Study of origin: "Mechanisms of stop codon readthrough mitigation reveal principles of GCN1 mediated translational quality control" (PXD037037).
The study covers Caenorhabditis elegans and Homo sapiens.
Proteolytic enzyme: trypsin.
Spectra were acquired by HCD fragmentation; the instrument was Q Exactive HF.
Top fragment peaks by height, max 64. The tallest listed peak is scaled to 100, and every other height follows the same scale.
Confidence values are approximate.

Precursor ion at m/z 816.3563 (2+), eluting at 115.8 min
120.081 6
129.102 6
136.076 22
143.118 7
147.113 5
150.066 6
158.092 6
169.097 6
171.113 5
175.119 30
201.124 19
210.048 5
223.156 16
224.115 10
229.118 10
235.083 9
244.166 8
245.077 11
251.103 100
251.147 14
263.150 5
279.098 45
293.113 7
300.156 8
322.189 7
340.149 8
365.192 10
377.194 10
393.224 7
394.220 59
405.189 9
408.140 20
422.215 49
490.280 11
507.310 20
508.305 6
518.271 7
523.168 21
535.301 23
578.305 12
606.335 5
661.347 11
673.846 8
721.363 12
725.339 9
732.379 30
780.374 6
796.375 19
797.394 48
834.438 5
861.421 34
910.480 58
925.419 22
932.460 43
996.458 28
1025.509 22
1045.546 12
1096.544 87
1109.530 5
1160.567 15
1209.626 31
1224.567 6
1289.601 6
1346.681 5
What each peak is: 175.119 y1 +R, 322.189 y2 +F, 393.224 y3 +A, 578.305 y5 +AN, 725.339 y6 +M(ox), 796.375 y7 +A, 925.419 y8 +E, 996.458 y9 +A, 1109.530 y10 +L, 1224.567 y11 +D, 279.098 b2 +DY, 408.140 b3 +E, 523.168 b4 +D, 158.092 y1-17, 732.379 y7-64, 861.421 y8-64, 932.460 y9-64, 1045.546 y10-64, 1160.567 y11-64, 251.103 a2, 300.156 int(DLA), 120.081 F immonium, 136.076 Y immonium
Proposed peptides:
* DYEDLAEAM(ox)ANAFR (confidence 0.99)
PTMs: oxidation on M9
Molecular formula: C69H102N18O26S
Precursor mass error: +2.9 ppm
Explained intensity: 43%
Bond coverage: 11 of 13
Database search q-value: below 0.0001
Species: Caenorhabditis elegans
Residues the ladder does not order: D1-Y2, A10-N11